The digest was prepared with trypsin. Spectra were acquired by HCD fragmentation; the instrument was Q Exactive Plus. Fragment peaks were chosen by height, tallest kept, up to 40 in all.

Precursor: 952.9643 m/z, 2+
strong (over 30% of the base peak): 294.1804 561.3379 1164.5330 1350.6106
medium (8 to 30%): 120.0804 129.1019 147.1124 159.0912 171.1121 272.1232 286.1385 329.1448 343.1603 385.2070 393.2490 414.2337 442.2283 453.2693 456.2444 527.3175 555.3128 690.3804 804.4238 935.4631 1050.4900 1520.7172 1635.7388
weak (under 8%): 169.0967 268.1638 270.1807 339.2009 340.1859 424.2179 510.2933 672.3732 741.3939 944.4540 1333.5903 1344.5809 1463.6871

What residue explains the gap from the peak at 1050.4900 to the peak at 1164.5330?
The separation is 114.0430, consistent with asparagine (N) at residue mass 114.0429.

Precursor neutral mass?
The m/z less the proton mass (1.00728), all multiplied by 2, is 1903.914 Da.

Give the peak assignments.
y1 147.1124, y2 294.1804, y3 393.2490, y5 561.3379, y6 690.3804, y7 804.4238, y8 935.4631, y9 1050.4900, y10 1164.5330, y11 1350.6106, y12 1463.6871, y13 1520.7172, y14 1635.7388, b2 171.1121, b3 270.1807, b4 385.2070, b5 442.2283, b6 555.3128, b7 741.3939, b12 1344.5809, y1-H2O 129.1019, y6-H2O 672.3732, y11-NH3 1333.5903, b5-H2O 424.2179, a5 414.2337, a6 527.3175, prec-NH3 2+ 944.4540, int PA 169.0967, int PAV 268.1638, int GVD 272.1232, int DGI 286.1385, int GVDG 329.1448, F immonium 120.0804, W immonium 159.0912

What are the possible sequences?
{"IGVDGIWNDMNEPAVFK": 0.99}

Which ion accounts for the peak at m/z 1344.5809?
m/z 1344.5809 = b12; the first 12 residues (IGVDGIWNDMNE), charge 1+.

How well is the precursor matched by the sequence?
The error is +0.1 ppm, given a calculated m/z of 952.9642.